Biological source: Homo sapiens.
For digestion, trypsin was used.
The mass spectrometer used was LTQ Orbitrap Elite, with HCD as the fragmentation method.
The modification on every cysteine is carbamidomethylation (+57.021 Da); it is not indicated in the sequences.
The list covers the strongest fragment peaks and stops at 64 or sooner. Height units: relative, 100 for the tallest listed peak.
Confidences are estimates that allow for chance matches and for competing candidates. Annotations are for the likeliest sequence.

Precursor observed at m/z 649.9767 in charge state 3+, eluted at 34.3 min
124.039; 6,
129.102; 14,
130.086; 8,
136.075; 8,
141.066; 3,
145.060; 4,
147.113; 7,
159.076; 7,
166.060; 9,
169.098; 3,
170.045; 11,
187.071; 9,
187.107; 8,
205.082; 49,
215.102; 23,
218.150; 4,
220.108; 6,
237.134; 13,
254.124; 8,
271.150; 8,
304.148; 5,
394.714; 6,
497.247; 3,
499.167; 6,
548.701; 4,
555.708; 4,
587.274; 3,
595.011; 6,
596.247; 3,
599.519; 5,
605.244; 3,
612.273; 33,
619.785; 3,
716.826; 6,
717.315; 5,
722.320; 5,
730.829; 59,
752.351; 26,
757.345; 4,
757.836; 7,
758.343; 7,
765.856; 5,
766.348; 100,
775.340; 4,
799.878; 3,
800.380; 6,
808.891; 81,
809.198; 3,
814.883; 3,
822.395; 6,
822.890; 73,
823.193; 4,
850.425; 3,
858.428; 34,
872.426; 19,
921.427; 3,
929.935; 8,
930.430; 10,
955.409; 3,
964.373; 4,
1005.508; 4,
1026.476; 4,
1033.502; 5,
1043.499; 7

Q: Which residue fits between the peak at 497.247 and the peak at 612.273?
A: The step is 115.026; aspartate (D) has residue mass 115.027 and matches it.

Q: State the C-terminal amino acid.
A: Alanine (A)

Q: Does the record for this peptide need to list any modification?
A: No.

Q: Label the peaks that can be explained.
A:
- b14^2, 766.35
- b15^2, 822.89
- b13^2, 730.83
- y2, 205.08
- b5, 612.27
- internal-VD, 215.10
- b16^2, 872.43
- b17^2 13C, 930.43
- y2-H2O, 187.07
- b2-NH3, 254.12
- b2, 271.15
- Y immonium, 136.08
- b17^2, 929.94
- internal-VD-CO, 187.11
- internal-TG, 159.08
- b14-NH3^2 13C, 758.34
- b14-NH3^2, 757.84
- b13-NH3^2, 722.32
- y3, 304.15
- b14-H2O^2, 757.35
- b6, 775.34
- internal-TG-H2O, 141.07
- b17-NH3^2, 921.43
- b10^2, 587.27
- b4, 497.25

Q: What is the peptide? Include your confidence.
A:
#1 NRPEDYQGGRTGEAIVDA, 0.99

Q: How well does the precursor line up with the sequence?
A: We calculate m/z 649.9767, so the error is 0.0 ppm.

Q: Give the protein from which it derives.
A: Protein disulfide-isomerase A6 (PDIA6, Q15084), residues 109 to 126.

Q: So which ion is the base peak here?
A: The peak at m/z 766.348 is assigned to b14^2, which represents the first 14 residues (NRPEDYQGGRTGEA), charge 2+.

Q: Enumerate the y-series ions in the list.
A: y2 and y3.